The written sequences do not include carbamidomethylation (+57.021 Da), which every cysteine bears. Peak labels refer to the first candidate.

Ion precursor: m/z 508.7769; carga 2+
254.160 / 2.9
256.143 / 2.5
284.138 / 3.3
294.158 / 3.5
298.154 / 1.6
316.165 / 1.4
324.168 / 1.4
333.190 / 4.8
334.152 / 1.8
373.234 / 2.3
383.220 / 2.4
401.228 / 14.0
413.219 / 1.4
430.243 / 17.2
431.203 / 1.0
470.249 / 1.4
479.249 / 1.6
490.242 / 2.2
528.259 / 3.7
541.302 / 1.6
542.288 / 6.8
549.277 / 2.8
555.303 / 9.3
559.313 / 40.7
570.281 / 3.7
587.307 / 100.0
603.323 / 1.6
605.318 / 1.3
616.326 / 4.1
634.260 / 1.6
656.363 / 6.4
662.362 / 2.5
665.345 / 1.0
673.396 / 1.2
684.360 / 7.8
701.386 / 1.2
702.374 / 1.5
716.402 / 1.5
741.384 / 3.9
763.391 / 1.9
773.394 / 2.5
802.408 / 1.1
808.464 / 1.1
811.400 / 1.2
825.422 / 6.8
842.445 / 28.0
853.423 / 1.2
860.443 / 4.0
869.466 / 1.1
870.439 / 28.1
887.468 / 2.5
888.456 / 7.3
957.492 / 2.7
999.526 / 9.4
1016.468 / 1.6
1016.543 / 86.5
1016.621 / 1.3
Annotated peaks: y2 +WK = 333.190, y3 +P = 430.243, y4 +W = 616.326, y5 +F = 763.391, y6 +P = 860.443, b2 +RP = 254.160, b3 +F = 401.228, b4 +W = 587.307, b4 2+ = 294.158, b5 +P = 684.360, b6 +W = 870.439, y2-NH3 = 316.165, y3-NH3 = 413.219, b3-H2O = 383.220, b4-NH3 = 570.281, a3 = 373.234, a4 = 559.313, a5 = 656.363, a6 = 842.445, precursor = 1016.543, internal-WP-CO = 256.143, internal-WP = 284.138, internal-FW = 334.152, internal-PFWP = 528.259
Call: RPFWPWK - 0.99
Mods: none
Theoretical neutral mass: 1015.5392 Da
Error: +0.0 ppm
Intensity explained: 81%
Backbone bonds with an ion: 6 of 6
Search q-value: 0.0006

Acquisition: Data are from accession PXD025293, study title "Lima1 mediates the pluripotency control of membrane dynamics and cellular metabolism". The biological source of the sample is Mus musculus. The sample: treatment: proximity-dependent biotinylation of Lima1 interactors; extract: anti-biotin antibody enrichment of biotinylated peptides. Enzymatic digestion was performed using trypsin. MS used: timsTOF Pro. Fragments with a clear isotope pattern were recalculated as singly charged ions.